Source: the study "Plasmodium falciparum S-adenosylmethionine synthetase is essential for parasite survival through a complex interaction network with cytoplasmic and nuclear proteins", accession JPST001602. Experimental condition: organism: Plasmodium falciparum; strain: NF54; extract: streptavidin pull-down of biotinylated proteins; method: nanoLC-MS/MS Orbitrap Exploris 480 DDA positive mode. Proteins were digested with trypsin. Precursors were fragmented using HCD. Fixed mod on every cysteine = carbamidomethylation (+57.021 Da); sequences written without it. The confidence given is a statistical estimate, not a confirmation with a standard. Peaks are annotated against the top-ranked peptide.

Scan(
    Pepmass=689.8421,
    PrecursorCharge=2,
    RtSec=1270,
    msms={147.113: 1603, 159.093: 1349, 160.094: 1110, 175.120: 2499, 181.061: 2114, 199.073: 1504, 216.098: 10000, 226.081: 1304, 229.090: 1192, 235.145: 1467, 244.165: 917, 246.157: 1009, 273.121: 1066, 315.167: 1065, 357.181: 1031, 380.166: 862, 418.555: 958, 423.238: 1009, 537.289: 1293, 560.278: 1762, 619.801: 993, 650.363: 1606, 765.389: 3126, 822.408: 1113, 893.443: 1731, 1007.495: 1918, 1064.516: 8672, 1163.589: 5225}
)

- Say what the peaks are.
  175.120: y(1)+ | 199.073: b(2)-NH3+ | 216.098: b(2)+ | 315.167: b(3)+ | 357.181: internal QDI | 423.238: y(3)+ | 650.363: y(5)+ | 765.389: y(6)+ | 893.443: y(7)+ | 1007.495: y(8)+ | 1064.516: y(9)+ | 1163.589: y(10)+

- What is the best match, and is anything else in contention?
  SQVGNQDINTFR 99%

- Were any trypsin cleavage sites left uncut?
  No.

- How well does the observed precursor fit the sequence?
  Calculation gives m/z 689.8391, hence an error of +4.3 ppm.